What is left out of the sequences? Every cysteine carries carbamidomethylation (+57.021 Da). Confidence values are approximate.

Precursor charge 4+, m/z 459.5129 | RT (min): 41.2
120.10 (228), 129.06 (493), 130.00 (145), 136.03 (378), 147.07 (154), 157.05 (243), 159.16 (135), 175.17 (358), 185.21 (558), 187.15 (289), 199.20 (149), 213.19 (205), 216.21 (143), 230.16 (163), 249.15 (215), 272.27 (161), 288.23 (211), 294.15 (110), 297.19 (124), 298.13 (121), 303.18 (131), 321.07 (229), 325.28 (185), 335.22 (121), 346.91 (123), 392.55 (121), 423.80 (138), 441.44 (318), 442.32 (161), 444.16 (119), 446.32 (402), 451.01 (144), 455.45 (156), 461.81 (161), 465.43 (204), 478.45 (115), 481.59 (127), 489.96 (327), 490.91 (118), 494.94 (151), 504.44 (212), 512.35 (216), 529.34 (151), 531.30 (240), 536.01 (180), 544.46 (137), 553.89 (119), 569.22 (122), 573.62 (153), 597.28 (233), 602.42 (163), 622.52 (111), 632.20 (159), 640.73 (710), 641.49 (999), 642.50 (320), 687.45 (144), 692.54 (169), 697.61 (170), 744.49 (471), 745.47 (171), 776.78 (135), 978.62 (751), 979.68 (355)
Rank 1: VIAGTLSSKPHGGGLWVR
Conf.: high
Precursor mass error: +0.6 ppm
Protein match: BOS complex subunit NCLN (TGME49_231130, S8EZY4)
Residues: 505-522
Order not fixed by the main ion series: V1-I2, G4-T5, G13-V17
Fragment ions:
  159.16 imm(W)
  175.17 y1
  185.21 a2
  213.19 b2
  441.44 y8²⁺
  489.96 y9²⁺
  553.89 y10²⁺
  632.20 b14²⁺ or y12-H2O²⁺
  640.73 y12²⁺
  687.45 y6
  697.61 y13²⁺
  744.49 y7
  745.47 y7 M+1
  776.78 y15²⁺
  978.62 y9
  979.68 y9 M+1

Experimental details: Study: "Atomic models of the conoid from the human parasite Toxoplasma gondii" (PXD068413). The analysed material came from Toxoplasma gondii. Digest: trypsin. Instrument of acquisition: Orbitrap Eclipse. Low-resolution MS/MS; allow 0.5 m/z on fragment masses.